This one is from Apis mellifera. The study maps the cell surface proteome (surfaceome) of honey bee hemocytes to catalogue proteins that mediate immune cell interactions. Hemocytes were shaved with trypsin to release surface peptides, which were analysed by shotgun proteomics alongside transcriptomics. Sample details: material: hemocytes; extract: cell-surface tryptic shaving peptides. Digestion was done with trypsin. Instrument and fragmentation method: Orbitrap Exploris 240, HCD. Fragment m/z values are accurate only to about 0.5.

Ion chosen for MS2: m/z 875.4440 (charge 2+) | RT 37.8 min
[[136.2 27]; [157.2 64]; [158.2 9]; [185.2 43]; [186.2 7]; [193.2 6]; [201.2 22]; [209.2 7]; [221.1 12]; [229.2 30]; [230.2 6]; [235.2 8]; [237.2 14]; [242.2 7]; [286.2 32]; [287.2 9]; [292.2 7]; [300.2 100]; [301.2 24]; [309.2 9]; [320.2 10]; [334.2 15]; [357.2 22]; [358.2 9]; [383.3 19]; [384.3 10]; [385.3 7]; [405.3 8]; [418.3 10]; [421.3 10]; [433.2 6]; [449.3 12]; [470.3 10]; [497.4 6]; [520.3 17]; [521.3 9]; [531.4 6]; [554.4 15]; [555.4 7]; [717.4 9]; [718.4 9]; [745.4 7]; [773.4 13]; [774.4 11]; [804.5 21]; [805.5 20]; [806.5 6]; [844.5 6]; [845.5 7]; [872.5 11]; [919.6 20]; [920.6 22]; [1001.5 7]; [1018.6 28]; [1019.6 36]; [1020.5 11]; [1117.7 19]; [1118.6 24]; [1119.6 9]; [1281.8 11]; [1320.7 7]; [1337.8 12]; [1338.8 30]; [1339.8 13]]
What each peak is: b3 at 300.2 | a2 at 157.2 | b2 at 185.2 | y2-NH3 at 229.2 | y9 at 1018.6 | immonium Y at 136.2 | y7 at 804.5 | y8 at 919.6 | y10 at 1117.7 | y3 at 383.3 | y5 at 554.4 | y12 at 1337.8 | b5 at 470.3 | y6 at 717.4 | y5 13C at 555.4 | y9-NH3 at 1001.5 | y12-NH3 at 1320.7 | y4 at 497.4
Plausible peptides:
#1 AIDLGYVVDSYGNHVK [high]
Modified residues: none; Calculated mass: 1748.8733 Da; Cleavages seen: 12 of 15; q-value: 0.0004; From protein: Hexamerin 70b (Hex70b, Q6J4Q1); Observed mass: 1748.873 Da; Stretches of unproven order: A1-I2, H14-K16